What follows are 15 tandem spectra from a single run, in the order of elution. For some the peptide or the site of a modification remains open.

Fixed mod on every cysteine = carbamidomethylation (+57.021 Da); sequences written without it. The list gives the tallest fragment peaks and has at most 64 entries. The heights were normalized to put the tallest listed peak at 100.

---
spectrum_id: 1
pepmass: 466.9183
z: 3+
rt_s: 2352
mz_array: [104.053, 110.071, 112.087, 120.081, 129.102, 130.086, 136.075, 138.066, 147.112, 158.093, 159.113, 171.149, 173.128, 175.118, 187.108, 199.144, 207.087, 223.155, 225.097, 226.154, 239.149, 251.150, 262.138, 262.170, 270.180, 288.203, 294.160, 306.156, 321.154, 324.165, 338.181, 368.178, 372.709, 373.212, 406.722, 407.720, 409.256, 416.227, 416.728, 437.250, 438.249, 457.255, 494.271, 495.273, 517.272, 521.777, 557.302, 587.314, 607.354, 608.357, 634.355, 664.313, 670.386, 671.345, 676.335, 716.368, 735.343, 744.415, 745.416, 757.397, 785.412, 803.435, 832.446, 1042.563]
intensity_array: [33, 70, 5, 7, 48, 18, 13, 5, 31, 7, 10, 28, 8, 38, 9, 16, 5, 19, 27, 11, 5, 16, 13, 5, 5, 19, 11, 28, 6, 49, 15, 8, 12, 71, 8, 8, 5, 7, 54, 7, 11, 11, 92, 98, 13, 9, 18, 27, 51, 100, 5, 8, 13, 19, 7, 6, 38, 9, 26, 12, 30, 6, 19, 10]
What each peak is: 104.053 (M immonium), 112.087 (R-NH3 immonium), 158.093 (y1-NH3), 175.118 (y1), 288.203 (y2), 294.160 (y5 2+), 406.722 (b7 2+), 521.777 (y9 2+), 587.314 (y5), 634.355 (y11 2+), 716.368 (y6), 1042.563 (y9)
Rank 1: MPKPTKEPSDLR
How sure: very likely
Monoisotopic mass: 1397.7337 Da | Cleavages seen: 6 of 11 | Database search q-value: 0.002 | Neutral mass: 1397.733 Da
Probably mixed in: VSHIGVYR, charge 2, m/z 465.76; its peaks: 187.108 (b2), 324.165 (b3), 338.181 (y2), 437.250 (b4), 494.271 (b5), 607.354 (y5), 744.415 (y6)

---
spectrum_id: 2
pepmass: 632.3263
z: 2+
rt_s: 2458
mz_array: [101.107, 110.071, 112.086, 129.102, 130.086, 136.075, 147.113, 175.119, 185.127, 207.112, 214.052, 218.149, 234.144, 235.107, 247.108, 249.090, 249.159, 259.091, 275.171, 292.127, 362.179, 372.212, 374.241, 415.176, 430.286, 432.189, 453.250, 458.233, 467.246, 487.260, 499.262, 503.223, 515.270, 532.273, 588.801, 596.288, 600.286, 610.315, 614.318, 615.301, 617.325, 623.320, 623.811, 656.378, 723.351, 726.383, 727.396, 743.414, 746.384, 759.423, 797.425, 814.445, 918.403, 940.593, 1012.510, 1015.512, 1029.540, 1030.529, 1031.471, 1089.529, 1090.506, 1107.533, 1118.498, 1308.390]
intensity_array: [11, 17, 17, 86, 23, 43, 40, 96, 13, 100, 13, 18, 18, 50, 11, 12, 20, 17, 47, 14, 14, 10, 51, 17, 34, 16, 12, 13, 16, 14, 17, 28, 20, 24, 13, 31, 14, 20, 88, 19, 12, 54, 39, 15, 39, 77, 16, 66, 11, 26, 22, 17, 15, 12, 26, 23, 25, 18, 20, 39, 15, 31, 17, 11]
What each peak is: 112.086 (R-NH3 immonium), 175.119 (y1), 207.112 (a2), 235.107 (b2), 292.127 (b3), 372.212 (y6 2+), 430.286 (y3), 432.189 (b5-H2O), 503.223 (b6-H2O), 515.270 (y10 2+), 588.801 (y11 2+), 623.320 (parent-H2O 2+), 623.811 (parent-NH3 2+), 726.383 (y6-NH3), 743.414 (y6), 797.425 (y7-NH3), 814.445 (y7), 1012.510 (y10-NH3), 1029.540 (y10), 1089.529 (b11)
Rank 1: SFGGTAPSEVRR
How sure: very likely
Monoisotopic mass: 1262.6367 Da | Cleavages seen: 7 of 11 | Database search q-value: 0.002 | Neutral mass: 1262.638 Da

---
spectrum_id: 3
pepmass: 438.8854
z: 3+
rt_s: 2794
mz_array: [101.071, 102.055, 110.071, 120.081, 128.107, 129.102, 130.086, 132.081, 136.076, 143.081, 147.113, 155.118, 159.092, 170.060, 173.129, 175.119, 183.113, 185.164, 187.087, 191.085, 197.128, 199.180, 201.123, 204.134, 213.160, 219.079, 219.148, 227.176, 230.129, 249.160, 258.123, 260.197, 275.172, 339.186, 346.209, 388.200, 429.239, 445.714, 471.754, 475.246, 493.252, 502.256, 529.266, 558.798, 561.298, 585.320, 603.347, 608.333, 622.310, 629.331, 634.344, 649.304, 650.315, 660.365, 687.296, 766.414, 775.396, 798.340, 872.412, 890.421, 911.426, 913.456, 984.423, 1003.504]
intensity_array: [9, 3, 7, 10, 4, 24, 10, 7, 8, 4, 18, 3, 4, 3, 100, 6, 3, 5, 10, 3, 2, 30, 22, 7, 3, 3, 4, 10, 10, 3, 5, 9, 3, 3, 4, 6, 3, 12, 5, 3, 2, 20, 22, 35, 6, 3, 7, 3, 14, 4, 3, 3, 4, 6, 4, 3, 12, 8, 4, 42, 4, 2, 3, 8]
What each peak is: 102.055 (E immonium), 129.102 (y1-H2O), 130.086 (y1-NH3), 147.113 (y1), 159.092 (W immonium), 230.129 (a2), 258.123 (b2), 260.197 (y2), 471.754 (y8 2+), 529.266 (y9 2+), 622.310 (y10 2+)
Rank 1: AWDNPRGEELK
How sure: very likely
Monoisotopic mass: 1313.6364 Da | Cleavages seen: 5 of 10 | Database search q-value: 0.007 | Neutral mass: 1313.634 Da
Probably mixed in: TVLLDGDKEAAGK, charge 3, m/z 439.57; its peaks: 201.123 (b2), 204.134 (y2), 275.172 (y3), 346.209 (y4), 603.347 (y6), 775.396 (y8), 890.421 (y9), 1003.504 (y10)

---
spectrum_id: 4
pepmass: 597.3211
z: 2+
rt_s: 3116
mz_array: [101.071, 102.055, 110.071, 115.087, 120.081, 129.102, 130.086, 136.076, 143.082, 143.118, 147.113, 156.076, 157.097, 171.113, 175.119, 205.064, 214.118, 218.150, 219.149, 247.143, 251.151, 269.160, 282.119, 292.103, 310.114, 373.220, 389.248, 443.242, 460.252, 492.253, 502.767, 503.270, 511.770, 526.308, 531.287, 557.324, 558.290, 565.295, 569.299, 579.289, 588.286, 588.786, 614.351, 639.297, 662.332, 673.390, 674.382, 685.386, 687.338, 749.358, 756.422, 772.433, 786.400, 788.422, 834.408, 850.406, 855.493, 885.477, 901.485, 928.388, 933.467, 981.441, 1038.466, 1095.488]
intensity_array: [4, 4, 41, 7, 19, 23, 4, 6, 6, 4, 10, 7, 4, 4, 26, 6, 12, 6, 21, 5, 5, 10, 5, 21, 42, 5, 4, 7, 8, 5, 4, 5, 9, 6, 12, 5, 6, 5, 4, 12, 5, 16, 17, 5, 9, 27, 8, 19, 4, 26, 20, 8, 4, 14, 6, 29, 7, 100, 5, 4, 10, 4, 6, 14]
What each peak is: none made
Rank 1: unassigned
Neutral mass: 1192.628 Da
Seems to contain ions of: VGGMTSMASPTR, charge 2, m/z 597.78; its peaks: 157.097 (b2), 175.119 (y1), 214.118 (b3), 373.220 (y3), 460.252 (y4), 531.287 (y5), 662.332 (y6), 749.358 (y7), 850.406 (y8), 1038.466 (y10), 1095.488 (y11)

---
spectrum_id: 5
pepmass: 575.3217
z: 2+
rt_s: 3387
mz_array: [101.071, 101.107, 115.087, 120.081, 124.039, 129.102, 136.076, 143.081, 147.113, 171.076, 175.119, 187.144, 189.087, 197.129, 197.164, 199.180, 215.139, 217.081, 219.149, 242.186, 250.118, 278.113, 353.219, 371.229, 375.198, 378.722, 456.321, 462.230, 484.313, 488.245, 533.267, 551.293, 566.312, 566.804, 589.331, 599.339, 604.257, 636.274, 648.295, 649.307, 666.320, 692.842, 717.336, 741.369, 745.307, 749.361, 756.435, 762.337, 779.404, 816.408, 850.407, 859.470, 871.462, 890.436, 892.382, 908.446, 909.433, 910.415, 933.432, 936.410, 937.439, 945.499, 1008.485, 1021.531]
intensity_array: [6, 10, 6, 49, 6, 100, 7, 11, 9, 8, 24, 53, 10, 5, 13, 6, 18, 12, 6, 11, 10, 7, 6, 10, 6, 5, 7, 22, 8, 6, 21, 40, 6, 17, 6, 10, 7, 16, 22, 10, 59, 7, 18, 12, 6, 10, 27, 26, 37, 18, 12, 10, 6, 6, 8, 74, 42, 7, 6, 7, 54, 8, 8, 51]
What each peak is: none made
Rank 1: no reliable match
Neutral mass: 1148.629 Da
Seems to contain ions of: TDSGKDIVFNDASAER, charge 3, m/z 575.61; its peaks: 175.119 (y1), 217.081 (b2), 375.198 (y3), 462.230 (y4), 533.267 (y5), 604.257 (b6), 648.295 (y6), 717.336 (b7), 762.337 (y7), 816.408 (b8)

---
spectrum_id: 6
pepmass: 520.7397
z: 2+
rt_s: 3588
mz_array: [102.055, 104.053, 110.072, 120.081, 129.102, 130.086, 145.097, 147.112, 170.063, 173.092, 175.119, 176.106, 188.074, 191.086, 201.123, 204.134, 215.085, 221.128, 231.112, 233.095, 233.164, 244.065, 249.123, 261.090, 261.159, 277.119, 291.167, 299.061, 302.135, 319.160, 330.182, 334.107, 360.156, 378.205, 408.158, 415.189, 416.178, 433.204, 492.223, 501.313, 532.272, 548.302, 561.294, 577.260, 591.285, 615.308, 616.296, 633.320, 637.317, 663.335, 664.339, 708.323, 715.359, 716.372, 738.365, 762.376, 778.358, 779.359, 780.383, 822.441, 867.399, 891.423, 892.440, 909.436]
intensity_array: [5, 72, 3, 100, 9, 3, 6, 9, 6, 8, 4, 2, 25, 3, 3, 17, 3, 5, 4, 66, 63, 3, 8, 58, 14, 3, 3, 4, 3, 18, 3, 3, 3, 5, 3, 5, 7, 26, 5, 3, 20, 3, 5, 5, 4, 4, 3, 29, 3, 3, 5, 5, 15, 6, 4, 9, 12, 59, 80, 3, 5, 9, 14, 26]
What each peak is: 104.053 (M immonium), 120.081 (F immonium), 129.102 (y1-H2O), 130.086 (y1-NH3), 147.112 (y1), 204.134 (y2), 215.085 (b2-H2O), 233.095 (b2), 302.135 (y3-NH3), 319.160 (y3), 415.189 (y4-H2O), 416.178 (y4-NH3), 433.204 (y4), 891.423 (y8-H2O), 909.436 (y8)
Rank 1: MTIDFNDGK
How sure: very likely
Monoisotopic mass: 1039.4644 Da | Cleavages seen: 6 of 8 | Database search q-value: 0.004 | Neutral mass: 1039.465 Da
Probably mixed in: FLDDAVSSGK, charge 2, m/z 519.76; its peaks: 261.159 (b2), 291.167 (y3), 548.302 (y6), 663.335 (y7), 778.358 (y8)

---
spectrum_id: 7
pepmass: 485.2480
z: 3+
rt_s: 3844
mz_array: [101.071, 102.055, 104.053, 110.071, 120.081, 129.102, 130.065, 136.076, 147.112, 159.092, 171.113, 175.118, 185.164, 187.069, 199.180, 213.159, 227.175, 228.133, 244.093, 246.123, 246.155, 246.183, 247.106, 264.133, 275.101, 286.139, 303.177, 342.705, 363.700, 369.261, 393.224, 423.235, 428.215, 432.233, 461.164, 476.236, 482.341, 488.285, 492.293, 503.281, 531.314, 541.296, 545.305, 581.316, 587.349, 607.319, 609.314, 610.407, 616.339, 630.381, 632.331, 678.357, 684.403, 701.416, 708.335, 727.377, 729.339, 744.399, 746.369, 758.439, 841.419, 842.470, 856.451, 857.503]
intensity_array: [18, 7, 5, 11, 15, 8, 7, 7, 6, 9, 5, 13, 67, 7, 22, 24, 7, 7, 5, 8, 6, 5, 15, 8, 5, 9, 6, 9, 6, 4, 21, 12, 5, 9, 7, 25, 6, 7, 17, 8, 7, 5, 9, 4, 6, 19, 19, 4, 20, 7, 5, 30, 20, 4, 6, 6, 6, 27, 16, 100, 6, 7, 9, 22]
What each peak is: 102.055 (E immonium), 110.071 (H immonium), 129.102 (y1-H2O), 147.112 (y1), 159.092 (W immonium), 246.183 (y2), 423.235 (b4), 476.236 (b8 2+), 503.281 (y5), 581.316 (a5), 609.314 (b5), 632.331 (y6), 727.377 (parent 2+), 729.339 (y7-NH3), 746.369 (y7)
Rank 1: HTLAWVNEAGEVK
How sure: very likely
Monoisotopic mass: 1452.7361 Da | Cleavages seen: 7 of 12 | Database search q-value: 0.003 | Neutral mass: 1452.722 Da
Probably mixed in: QYADVFAR, charge 2, m/z 485.24; its peaks: 175.118 (y1), 246.155 (y2), 393.224 (y3), 492.293 (y4), 607.319 (y5), 678.357 (y6), 841.419 (y7)

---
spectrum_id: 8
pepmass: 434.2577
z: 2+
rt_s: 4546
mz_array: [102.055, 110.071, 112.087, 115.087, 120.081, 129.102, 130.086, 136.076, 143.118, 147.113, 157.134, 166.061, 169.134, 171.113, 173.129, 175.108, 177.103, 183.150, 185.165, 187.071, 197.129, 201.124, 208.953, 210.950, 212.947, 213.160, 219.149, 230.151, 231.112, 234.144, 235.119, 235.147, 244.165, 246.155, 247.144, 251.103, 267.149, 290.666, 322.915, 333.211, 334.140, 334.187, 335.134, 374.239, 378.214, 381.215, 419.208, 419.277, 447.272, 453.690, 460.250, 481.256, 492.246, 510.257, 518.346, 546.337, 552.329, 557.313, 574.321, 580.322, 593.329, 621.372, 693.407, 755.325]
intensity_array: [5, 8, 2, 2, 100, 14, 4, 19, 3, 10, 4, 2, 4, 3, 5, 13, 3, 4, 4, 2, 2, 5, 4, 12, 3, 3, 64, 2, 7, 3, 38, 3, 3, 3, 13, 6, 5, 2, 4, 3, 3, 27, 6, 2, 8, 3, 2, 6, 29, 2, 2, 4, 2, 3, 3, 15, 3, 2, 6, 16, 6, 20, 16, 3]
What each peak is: none made
Rank 1: unknown
Neutral mass: 866.501 Da

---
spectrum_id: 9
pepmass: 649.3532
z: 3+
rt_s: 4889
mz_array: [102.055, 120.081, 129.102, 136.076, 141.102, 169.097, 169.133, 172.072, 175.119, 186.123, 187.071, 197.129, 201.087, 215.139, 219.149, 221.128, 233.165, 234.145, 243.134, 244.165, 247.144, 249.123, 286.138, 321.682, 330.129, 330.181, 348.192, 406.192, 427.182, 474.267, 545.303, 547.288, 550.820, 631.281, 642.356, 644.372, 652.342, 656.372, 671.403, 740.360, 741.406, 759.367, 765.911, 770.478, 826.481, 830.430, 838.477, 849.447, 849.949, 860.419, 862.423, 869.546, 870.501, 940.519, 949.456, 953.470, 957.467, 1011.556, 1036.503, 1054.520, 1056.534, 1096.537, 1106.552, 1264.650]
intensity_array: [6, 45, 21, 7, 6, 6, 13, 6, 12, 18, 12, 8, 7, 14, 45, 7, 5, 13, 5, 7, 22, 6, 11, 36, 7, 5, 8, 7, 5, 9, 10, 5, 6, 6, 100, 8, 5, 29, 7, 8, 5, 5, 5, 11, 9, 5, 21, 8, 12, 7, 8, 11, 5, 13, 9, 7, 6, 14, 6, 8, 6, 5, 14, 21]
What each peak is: none made
Rank 1: no reliable match
Neutral mass: 1945.038 Da
Seems to contain ions of: VFTFGKPAEEPVPAAVER, charge 3, m/z 648.68; its peaks: 175.119 (y1), 247.144 (b2), 348.192 (b3), 474.267 (y4), 545.303 (y5), 642.356 (y6), 838.477 (y8), 1106.552 (b10), 1264.650 (y12)

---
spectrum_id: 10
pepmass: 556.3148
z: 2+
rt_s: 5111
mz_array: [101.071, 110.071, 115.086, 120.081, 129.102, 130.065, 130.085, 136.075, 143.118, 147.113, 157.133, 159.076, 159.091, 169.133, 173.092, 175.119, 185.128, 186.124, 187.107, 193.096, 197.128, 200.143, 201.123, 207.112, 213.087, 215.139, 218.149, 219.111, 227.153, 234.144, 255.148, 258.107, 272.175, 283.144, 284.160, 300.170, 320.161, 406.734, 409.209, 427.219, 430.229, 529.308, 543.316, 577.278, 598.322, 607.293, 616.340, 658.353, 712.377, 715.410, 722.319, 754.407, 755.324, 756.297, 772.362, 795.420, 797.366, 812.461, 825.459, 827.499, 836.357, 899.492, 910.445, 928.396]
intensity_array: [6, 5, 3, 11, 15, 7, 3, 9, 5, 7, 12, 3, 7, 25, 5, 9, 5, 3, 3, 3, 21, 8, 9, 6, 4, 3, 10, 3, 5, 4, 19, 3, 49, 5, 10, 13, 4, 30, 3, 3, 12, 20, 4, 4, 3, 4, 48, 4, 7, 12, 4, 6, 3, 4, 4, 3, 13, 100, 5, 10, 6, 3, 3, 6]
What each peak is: 159.076 (TG internal), 159.091 (W immonium), 169.133 (PV-CO internal), 175.119 (y1), 187.107 (VS internal), 197.128 (PV internal), 201.123 (VT internal), 272.175 (a2), 284.160 (PVS internal), 300.170 (b2), 406.734 (y8 2+), 529.308 (y5), 616.340 (y6), 715.410 (y7), 812.461 (y8)
Rank 1: WLPVSPVTGR
How sure: very likely
Monoisotopic mass: 1110.6186 Da | Cleavages seen: 5 of 9 | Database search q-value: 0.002 | Neutral mass: 1110.615 Da

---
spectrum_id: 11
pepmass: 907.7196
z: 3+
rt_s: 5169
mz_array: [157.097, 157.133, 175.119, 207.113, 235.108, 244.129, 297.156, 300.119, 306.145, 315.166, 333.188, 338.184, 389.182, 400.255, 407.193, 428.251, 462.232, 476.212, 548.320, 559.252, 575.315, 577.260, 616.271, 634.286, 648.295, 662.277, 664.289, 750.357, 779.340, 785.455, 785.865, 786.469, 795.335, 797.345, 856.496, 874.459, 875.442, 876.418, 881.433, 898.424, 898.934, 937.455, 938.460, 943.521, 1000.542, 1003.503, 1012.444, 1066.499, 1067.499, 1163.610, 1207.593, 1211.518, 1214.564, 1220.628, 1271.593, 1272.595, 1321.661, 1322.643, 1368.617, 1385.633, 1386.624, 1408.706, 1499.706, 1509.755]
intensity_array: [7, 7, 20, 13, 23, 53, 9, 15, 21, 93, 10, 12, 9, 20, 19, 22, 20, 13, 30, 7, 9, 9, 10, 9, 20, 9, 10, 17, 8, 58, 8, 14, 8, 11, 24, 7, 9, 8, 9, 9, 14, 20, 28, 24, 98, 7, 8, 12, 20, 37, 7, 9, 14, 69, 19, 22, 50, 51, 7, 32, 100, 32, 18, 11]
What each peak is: 157.097 (a2), 175.119 (y1), 300.119 (b3), 476.212 (y4-H2O), 648.295 (y6), 779.340 (y7), 1211.518 (y22 2+)
Rank 1: SPDPAQSEAKPEADGWEM(+15.99)MPGMMGR
How sure: long shot
Alternatives: SPDPAQSEAKPEADGWEMM(+15.99)PGMMGR [long shot]
The peaks do not settle the modification site.
Neutral mass: 2720.137 Da
Probably mixed in: SFATSTGYGSAPLIESAR, charge 2, m/z 907.95; its peaks: 235.108 (b2), 306.145 (b3), 333.188 (y3), 407.193 (b4), 462.232 (y4), 575.315 (y5), 785.455 (y7), 943.521 (y9), 1000.542 (y10), 1163.610 (y11), 1220.628 (y12), 1408.706 (y14), 1509.755 (y15)

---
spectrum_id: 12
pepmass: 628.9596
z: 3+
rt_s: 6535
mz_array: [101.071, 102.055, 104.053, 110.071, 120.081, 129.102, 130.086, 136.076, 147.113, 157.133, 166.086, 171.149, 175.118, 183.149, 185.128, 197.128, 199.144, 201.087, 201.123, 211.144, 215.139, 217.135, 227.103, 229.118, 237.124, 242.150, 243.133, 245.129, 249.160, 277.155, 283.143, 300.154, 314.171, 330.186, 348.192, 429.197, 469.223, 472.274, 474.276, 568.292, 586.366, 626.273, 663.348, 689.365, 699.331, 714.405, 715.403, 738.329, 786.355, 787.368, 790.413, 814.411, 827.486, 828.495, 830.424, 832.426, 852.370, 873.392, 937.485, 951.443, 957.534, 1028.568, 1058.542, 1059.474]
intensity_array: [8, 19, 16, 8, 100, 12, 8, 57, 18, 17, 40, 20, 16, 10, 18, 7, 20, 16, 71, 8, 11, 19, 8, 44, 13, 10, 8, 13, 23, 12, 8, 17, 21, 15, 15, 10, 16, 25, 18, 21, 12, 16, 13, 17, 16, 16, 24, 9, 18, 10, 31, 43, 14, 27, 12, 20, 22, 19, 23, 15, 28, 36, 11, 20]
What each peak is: 102.055 (E immonium), 104.053 (M immonium), 120.081 (F immonium), 136.076 (Y immonium), 175.118 (y1), 249.160 (a2), 277.155 (b2), 330.186 (b3-H2O), 348.192 (b3), 469.223 (y3), 568.292 (y4), 663.348 (b6), 699.331 (y5), 786.355 (y6), 873.392 (y7), 1059.474 (y9)
Rank 1: LYAAPFYGESSMVMYR
How sure: near certain
Monoisotopic mass: 1883.8586 Da | Cleavages seen: 10 of 15 | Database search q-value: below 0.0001 | Neutral mass: 1883.857 Da
Probably mixed in: DLAELELPEVK, charge 2, m/z 628.34; its peaks: 147.113 (y1), 229.118 (b2), 300.154 (b3), 429.197 (b4), 472.274 (y4), 714.405 (y6), 827.486 (y7)

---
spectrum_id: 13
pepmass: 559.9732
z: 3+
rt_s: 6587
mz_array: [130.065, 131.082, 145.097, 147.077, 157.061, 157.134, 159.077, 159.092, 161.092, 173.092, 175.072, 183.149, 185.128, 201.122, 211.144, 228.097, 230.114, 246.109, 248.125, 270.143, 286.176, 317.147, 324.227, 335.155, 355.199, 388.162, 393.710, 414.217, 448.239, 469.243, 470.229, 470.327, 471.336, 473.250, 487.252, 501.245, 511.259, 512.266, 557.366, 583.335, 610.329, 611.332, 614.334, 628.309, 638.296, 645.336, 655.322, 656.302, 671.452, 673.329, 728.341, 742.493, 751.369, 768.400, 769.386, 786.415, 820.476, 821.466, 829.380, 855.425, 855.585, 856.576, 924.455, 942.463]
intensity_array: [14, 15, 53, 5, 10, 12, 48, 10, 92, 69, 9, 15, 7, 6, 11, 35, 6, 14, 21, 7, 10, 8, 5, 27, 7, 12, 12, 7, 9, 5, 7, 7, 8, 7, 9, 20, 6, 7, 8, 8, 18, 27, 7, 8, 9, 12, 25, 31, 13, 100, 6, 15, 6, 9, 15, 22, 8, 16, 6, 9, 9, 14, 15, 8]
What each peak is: none made
Rank 1: unknown
Neutral mass: 1676.898 Da
Seems to contain ions of: TALSNWISSAA, charge 2, m/z 560.78; its peaks: 161.092 (y2), 173.092 (b2), 248.125 (y3), 286.176 (b3), 335.155 (y4), 448.239 (y5), 487.252 (b5), 673.329 (b6), 786.415 (b7)

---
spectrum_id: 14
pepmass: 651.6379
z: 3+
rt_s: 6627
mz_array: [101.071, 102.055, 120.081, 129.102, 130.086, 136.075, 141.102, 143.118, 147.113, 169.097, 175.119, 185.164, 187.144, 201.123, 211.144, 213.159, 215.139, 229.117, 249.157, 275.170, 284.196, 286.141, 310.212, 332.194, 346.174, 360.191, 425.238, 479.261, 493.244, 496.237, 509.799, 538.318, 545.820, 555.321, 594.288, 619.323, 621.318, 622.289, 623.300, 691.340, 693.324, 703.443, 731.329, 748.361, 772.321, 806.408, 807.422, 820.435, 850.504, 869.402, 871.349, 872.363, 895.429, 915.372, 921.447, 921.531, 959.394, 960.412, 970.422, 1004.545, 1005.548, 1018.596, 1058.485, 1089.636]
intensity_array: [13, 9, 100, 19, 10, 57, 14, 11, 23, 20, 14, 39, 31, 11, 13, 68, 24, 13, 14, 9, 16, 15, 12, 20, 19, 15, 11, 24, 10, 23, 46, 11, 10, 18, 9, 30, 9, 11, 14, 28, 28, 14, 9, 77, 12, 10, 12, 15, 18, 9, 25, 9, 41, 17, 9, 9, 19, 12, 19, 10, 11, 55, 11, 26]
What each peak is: none made
Rank 1: unknown
Neutral mass: 1951.892 Da

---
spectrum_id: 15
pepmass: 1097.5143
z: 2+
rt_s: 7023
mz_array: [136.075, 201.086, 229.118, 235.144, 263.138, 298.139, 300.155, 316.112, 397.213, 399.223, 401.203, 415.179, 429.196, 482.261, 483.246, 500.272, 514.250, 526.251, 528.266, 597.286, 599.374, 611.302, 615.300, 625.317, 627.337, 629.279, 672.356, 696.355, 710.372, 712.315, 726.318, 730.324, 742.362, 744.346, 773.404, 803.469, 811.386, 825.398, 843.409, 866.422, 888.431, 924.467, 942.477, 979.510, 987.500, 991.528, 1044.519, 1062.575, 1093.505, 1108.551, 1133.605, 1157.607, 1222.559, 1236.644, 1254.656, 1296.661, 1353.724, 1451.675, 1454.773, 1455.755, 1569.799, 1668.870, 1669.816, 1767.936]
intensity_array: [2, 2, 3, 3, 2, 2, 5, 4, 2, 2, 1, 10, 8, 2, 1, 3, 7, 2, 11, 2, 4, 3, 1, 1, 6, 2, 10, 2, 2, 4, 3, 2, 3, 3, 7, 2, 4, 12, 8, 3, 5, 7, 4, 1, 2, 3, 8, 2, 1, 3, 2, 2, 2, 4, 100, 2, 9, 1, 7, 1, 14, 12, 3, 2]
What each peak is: 615.300 (b12 2+), 1093.505 (y11), 1222.559 (y12)
Rank 1: MKDLNAADIEGAMAMIEGSAR
How sure: toss-up
Neutral mass: 2193.014 Da

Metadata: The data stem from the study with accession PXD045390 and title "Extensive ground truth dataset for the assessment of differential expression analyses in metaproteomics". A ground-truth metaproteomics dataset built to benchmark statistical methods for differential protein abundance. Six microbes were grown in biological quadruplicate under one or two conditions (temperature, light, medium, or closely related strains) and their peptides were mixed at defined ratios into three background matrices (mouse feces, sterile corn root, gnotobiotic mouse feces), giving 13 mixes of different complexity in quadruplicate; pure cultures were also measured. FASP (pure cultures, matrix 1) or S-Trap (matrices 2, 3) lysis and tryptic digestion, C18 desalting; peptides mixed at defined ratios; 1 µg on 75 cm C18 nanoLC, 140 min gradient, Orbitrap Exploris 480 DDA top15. The proteins were cleaved with trypsin. MS/MS on Orbitrap Exploris 480, fragmentation by HCD.